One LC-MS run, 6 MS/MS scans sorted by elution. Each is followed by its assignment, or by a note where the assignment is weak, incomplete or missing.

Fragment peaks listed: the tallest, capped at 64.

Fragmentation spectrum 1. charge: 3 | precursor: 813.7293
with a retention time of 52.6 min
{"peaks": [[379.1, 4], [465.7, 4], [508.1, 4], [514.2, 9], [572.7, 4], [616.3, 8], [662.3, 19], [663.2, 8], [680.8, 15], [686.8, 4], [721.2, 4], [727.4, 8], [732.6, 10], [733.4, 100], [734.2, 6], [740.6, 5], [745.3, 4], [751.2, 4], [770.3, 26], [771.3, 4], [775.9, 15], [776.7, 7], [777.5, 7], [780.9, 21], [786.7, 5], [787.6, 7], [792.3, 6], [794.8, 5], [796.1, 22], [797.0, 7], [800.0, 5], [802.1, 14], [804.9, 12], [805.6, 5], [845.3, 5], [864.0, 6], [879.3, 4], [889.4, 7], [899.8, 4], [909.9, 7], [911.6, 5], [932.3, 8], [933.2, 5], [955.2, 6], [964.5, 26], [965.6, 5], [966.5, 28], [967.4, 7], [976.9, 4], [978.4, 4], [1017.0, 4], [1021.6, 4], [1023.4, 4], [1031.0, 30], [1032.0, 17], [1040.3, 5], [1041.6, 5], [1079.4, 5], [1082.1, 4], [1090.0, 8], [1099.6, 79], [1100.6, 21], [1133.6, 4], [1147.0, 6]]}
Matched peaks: 889.4 [y8]; 680.8 [y12^2]; 780.9 [y14^2 +AE]; 909.9 [y16^2 +EE]; 966.5 [y17^2 +L]; 1031.0 [y18^2 +E]; 1099.6 [y19^2 +H]; 379.1 [b3 +IQH]; 879.3 [b7]; 1079.4 [b9 +AE]; 775.9 [b13^2]; 1090.0 [b19^2]; 1147.0 [b20^2 +N]; 727.4 [b19^3 or y19-H2O^3]; 733.4 [y19^3 or b6-NH3]
Candidate: IQHELEEAEERADIAESQ[+0.9840]VNK
Match probability: 0.45
Not ruled out: LQHELEEAEERADIAESQ[+0.9840]VNK, probability 0.45; IQHELEEAEERADIAESQVN[+0.9840]K, probability 0.10

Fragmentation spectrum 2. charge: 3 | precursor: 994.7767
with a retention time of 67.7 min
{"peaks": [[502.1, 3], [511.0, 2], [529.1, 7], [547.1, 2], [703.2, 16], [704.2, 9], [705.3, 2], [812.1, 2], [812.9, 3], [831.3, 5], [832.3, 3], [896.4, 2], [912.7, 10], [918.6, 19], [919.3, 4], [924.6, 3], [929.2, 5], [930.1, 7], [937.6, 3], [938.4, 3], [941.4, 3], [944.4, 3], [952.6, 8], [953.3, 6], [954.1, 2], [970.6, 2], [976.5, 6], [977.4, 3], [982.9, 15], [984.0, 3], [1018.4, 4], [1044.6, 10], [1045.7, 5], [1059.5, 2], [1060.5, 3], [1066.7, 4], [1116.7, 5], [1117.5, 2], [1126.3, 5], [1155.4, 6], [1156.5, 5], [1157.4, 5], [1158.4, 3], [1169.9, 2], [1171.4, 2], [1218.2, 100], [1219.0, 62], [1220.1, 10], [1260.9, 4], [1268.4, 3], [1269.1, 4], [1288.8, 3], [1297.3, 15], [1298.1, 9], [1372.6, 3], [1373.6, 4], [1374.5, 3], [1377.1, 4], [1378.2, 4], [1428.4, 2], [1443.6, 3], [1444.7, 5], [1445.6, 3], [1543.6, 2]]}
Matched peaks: 952.6 [y17^2]; 1044.6 [y19^2 +LA]; 1218.2 [y22^2 +PSY]; 1297.3 [y24^2 +GT]; 1377.1 [y25^2 +C[+57.0215]]; 918.6 [y25^3]; 547.1 [b5]; 912.7 [y25-H2O^3]; 1060.5 [b10-H2O]; 703.2 [a7]
Candidate: EVC[+57.0215]GTPSYLAPEIIQC[+57.0215]SMDDGHPGYGK picked at isotope +1
Match probability: 0.90
Mods: carbamidomethylation on C3 and carbamidomethylation on C16

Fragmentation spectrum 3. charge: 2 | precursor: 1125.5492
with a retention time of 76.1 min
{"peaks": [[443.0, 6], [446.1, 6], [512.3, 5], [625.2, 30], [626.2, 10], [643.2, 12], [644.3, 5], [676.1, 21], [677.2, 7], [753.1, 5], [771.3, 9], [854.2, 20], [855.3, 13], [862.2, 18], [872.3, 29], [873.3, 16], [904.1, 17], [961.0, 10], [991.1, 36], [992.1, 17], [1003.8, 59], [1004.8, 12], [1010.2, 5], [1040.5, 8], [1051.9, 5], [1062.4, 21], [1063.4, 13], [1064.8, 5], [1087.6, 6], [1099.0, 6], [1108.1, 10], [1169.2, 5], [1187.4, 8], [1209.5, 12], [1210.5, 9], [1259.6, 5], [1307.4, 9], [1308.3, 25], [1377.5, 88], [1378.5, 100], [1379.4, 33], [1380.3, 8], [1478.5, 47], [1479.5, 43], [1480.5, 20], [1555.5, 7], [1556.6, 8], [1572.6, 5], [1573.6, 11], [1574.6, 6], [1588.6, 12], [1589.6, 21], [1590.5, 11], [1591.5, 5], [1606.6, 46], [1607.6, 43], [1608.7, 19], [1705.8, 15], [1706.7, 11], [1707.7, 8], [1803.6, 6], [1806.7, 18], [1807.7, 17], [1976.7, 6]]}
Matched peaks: 446.1 [y4]; 676.1 [y6 +TE]; 862.2 [y8 +SV]; 991.1 [y9 +E]; 1062.4 [y10 +A]; 1209.5 [y11 +F]; 1377.5 [y13 +PA]; 1478.5 [y14 +T]; 1606.6 [y15 +Q]; 1705.8 [y16 +V]; 1806.7 [y17 +T]; 904.1 [y17^2]; 443.0 [b4]; 643.2 [b6 +TV]; 771.3 [b7 +Q]; 872.3 [b8 +T]; 1040.5 [b10 +PA]; 1187.4 [b11 +F]; 1573.6 [b15]; 1803.6 [b17 +TE]; 1588.6 [y15-H2O]; 1589.6 [y15-NH3]; 625.2 [b6-H2O]; 753.1 [b7-H2O]; 854.2 [b8-H2O]; 1555.5 [b15-H2O]; 1556.6 [b15-NH3]; 644.3 [b6 isotope]; 677.2 [y6 isotope]; 873.3 [b8 isotope]; 992.1 [y9 isotope]; 1063.4 [y10 isotope]; 1210.5 [y11 isotope]; 1479.5 [y14 isotope]; 1574.6 [b15 isotope]; 1590.5 [y15-NH3 isotope]; 1607.6 [y15 isotope]; 1706.7 [y16 isotope]; 1807.7 [y17 isotope]
Candidate: N[+0.9840]DVITVQTPAFAESVTEGDVR picked at isotope +1
Match probability: 0.90
Mods: deamidation on N1

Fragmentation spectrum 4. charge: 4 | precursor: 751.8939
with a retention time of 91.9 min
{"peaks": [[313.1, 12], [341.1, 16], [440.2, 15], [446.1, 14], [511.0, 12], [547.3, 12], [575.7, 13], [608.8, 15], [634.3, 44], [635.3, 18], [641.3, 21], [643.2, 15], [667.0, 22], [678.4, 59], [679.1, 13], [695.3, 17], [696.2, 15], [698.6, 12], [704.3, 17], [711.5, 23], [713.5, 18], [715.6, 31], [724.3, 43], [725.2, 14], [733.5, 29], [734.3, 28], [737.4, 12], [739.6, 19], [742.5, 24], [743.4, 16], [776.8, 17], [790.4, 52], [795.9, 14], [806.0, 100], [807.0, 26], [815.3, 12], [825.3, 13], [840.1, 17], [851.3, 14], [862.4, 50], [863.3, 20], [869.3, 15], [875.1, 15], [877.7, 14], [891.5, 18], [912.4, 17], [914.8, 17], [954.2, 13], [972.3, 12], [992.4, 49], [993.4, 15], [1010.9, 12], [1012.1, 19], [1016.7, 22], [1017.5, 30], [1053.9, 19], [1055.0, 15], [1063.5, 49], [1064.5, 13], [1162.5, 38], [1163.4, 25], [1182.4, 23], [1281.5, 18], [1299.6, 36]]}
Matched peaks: 891.5 [y7]; 724.3 [y12^2]; 806.0 [y13^2 +Y]; 862.4 [y14^2 +L]; 912.4 [y15^2 +V]; 1017.5 [y17^2 +PL]; 678.4 [y17^3]; 643.2 [b6]; 1182.4 [b11]; 1281.5 [b12 +V]
Candidate: FDLGPLLSEPLVLYNQNLSNRPSFN[+0.9840]R
Match probability: 0.25
Not ruled out: FDLGPLLSEPLVLYN[+0.9840]QNLSNRPSFNR, probability 0.25; FDLGPLLSEPLVLYNQNLSN[+0.9840]RPSFNR, probability 0.20; FDLGPLLSEPLVLYNQN[+0.9840]LSNRPSFNR, probability 0.10
The doubt is over which residue is modified.

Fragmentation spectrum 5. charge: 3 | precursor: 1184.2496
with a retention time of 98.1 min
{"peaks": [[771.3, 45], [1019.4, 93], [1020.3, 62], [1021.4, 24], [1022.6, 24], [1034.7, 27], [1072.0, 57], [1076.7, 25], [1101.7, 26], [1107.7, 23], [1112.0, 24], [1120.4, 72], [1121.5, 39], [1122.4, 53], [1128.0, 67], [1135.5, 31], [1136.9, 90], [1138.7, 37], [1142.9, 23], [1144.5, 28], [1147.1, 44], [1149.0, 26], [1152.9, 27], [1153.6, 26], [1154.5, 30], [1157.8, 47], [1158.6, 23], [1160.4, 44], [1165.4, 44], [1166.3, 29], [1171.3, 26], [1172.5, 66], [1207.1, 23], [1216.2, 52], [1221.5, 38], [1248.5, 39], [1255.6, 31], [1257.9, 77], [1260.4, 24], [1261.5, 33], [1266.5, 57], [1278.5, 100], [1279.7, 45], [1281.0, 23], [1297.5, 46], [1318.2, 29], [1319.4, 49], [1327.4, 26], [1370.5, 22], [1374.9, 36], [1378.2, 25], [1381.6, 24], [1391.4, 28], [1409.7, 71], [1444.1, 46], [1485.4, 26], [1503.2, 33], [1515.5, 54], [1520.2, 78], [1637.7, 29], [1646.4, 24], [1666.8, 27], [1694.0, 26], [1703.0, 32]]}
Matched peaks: 1019.4 [y8]; 1120.4 [y9 +T]; 1221.5 [y10 +T]; 1278.5 [y11 +G]; 1409.7 [y12 +M]; 1637.7 [y14 +EV]; 1378.2 [y24^2]; 1072.0 [b19^2]; 1136.9 [b20^2 +M]; 1165.4 [b21^2 +G]; 1216.2 [b22^2 +T]; 1266.5 [b23^2 +T]; 1646.4 [b29^2]; 1703.0 [b30^2 +L]; 1154.5 [y20-H2O^2]; 1207.1 [y21^2 or b22-H2O^2]; 1020.3 [y8 isotope]; 1121.5 [y9 isotope]; 1279.7 [y11 isotope]
Candidate: ELEPVEVVKDSDVELECEVMGTTPFEVTWLK
Match probability: 0.90
Mods: none | Precursor mass error: +3.5 ppm

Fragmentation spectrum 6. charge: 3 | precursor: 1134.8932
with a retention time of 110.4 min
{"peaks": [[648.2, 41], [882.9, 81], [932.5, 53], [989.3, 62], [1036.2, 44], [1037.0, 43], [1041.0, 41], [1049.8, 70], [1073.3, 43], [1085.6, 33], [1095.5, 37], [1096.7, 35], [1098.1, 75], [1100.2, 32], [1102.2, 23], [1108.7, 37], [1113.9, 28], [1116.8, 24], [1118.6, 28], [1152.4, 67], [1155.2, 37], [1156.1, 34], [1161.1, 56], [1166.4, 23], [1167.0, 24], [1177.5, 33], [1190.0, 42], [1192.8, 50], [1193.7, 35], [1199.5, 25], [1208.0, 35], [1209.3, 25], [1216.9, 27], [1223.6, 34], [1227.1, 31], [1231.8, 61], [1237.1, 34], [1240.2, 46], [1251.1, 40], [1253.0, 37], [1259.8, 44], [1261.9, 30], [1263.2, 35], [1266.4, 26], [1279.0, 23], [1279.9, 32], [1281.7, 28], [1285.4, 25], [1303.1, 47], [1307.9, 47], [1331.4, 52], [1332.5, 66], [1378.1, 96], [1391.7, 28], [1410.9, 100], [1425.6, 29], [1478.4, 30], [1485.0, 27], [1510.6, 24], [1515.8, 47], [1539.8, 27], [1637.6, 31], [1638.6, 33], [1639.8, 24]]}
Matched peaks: 648.2 [y5]; 1331.4 [y11]; 882.9 [y15^2]; 932.5 [y16^2 +V]; 989.3 [y17^2 +L]; 1515.8 [y26^2]; 1425.6 [b13]; 1036.2 [b19^2]; 1199.5 [b22^2 +PTE]; 1378.1 [b25^2 +EQV]
Candidate: GGEEPLPEGLFWLLVTGQM[+15.9949]PTEEQVSWLSR picked at isotope +1
Match probability: 0.50
Not ruled out: GGEEPLPEGLFWLLVTGQM[+15.9949]PTEEQ[+0.9840]VSWLSR, probability 0.05

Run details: Enzymatic digestion was performed using trypsin. The technique used to fragment the peptides was CID. Fragment m/z values are accurate only to about 0.5.